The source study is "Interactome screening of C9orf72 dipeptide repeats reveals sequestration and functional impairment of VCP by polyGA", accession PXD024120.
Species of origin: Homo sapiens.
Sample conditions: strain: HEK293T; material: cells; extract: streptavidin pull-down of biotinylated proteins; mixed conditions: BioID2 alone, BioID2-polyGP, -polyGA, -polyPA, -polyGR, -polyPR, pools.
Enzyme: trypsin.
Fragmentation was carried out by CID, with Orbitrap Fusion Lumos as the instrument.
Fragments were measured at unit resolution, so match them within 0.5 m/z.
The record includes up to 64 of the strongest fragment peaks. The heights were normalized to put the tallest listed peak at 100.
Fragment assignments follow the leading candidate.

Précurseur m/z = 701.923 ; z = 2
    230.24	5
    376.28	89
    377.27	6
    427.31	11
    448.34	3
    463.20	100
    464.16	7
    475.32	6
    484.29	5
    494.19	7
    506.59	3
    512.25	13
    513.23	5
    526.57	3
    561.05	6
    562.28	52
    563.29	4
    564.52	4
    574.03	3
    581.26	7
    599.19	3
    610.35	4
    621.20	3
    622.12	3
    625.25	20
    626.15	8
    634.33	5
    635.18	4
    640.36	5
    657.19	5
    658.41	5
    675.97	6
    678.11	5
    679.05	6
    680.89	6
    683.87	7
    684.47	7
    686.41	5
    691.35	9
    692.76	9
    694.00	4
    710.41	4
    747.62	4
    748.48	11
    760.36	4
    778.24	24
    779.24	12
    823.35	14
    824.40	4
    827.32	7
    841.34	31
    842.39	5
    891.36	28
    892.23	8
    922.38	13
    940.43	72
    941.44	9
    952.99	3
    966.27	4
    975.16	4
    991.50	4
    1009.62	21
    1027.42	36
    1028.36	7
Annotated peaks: 463.20 -> y2, 376.28 -> y1, 940.43 -> b9, 562.28 -> y3, 1027.42 -> b10, 841.34 -> b8, 891.36 -> y6, 778.24 -> y5, 625.25 -> b6, 823.35 -> b8-H2O, 512.25 -> b5, 922.38 -> b9-H2O, 779.24 -> y5 iso1, 941.44 -> b9 iso1, 692.76 -> precursor-H2O(2+), 691.35 -> y4, 626.15 -> b6 iso1, 892.23 -> y6 iso1, 494.19 -> b5-H2O, 464.16 -> y2 iso1, 1028.36 -> b10 iso1, 377.27 -> y1 iso1, 842.39 -> b8 iso1, 513.23 -> b5 iso1, 563.29 -> y3 iso1, 824.40 -> b8-H2O iso1, 760.36 -> y5-H2O
What it could be: {"ALVDILSEVSK[TMT6plex]": "99%"}
Modified residues: a TMT 6/10/11-plex tag on K11 | Matched intensity: 75% | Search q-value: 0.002 | Organism: Homo sapiens | Precursor neutral mass: 1401.831 Da | Order not shown by the fragments: A1-I5